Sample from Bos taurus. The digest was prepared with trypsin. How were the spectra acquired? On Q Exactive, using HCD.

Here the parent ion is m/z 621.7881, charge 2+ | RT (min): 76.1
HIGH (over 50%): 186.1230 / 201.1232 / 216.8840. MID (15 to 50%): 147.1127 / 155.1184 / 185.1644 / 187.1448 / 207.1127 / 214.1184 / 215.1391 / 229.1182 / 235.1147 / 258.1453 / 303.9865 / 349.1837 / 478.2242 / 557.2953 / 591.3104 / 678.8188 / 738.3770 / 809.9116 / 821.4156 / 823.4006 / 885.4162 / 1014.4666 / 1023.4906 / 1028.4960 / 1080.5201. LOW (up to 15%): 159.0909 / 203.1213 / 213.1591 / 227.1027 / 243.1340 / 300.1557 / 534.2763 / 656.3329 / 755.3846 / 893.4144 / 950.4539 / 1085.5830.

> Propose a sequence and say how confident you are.
DIEM(+15.99)FLESSR
Estimated probability: 99%

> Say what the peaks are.
201.1232: a_2, 229.1182: b_2, 349.1837: y_3, 478.2242: y_4, 591.3104: y_5, 738.3770: y_6, 821.4156: y_7-CH4SO, 885.4162: y_7, 950.4539: y_8-CH4SO, 1014.4666: y_8